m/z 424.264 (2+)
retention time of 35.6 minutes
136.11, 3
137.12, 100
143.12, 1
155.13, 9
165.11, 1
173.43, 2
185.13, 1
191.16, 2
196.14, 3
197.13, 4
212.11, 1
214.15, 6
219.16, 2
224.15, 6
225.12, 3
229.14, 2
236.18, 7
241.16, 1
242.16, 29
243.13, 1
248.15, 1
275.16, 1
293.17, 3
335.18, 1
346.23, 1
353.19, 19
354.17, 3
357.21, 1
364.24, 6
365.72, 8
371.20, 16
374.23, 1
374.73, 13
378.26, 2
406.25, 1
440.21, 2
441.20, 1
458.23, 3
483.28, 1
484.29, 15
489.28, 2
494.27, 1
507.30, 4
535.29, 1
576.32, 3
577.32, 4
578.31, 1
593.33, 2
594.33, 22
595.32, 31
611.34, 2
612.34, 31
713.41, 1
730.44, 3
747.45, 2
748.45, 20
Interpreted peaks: 137.12 (y(1)-H2O) | 155.13 (y(1)) | 185.13 (int(AL)) | 219.16 (b(2)-NH3) | 224.15 (y(2)-H2O) | 225.12 (int(LE-H2O)) | 236.18 (b(2)) | 242.16 (y(2)) | 243.13 (int(LE)) | 346.23 (b(4)-H2O) | 353.19 (y(3)-H2O) | 364.24 (b(4)) | 371.20 (y(3)) | 484.29 (y(4)) | 594.33 (y(6)-H2O) | 595.32 (y(6)-NH3) | 612.34 (y(6))
Interpretation: K[Label:13C(6)15N(2)]VGALESK[Label:13C(6)15N(2)]
Confidence: low, 55%
Close rivals: VK[Label:13C(6)15N(2)]GALESK[Label:13C(6)15N(2)] - low, 40%

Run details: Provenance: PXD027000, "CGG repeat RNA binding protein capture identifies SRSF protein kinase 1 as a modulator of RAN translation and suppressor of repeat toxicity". This one is from Homo sapiens. Recorded for this sample: strain: HEK293T; material: cells; extract: FLAG pull-down of PP7-tagged RNA. Cleaved with trypsin. These are HCD spectra acquired on Orbitrap Fusion.